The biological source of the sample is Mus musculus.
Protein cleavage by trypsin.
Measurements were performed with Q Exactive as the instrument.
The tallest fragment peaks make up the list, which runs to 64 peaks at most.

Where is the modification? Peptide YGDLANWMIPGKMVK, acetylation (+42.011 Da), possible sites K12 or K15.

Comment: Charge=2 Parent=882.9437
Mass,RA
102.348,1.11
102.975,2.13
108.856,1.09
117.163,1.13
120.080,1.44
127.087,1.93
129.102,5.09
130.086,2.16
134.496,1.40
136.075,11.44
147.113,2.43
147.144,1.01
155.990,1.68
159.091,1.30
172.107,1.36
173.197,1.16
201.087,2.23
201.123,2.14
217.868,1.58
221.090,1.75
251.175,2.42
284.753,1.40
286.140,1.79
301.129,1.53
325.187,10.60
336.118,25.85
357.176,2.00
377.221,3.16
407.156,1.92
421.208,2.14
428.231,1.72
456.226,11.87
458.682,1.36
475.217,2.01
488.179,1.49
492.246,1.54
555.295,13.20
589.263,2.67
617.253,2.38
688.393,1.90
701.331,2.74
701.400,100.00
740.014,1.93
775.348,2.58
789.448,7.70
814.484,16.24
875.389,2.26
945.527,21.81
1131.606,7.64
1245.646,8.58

The peptide is YGDLANWMIPGK[+42.0106]MVK; the site is K12. On the basis of y1 at 147.113 and y3 at 377.221, the site that fits is K12, not K15.

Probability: 99%
Fragment matches: {"y1": 147.113, "y3": 377.221, "y6": 701.400, "y7": 814.484, "y8": 945.527, "y9": 1131.606, "y10": 1245.646, "b2": 221.090, "b3": 336.118, "y1-18": 129.102, "y1-17": 130.086, "b6-17": 617.253, "GDL internal": 286.140, "NW internal": 301.129, "PGK[+42.0106] internal": 325.187, "GDLA internal": 357.176, "PGK[+42.0106]M internal": 456.226, "PGK[+42.0106]MV internal": 555.295, "Imm-Y": 136.075, "Imm-W": 159.091}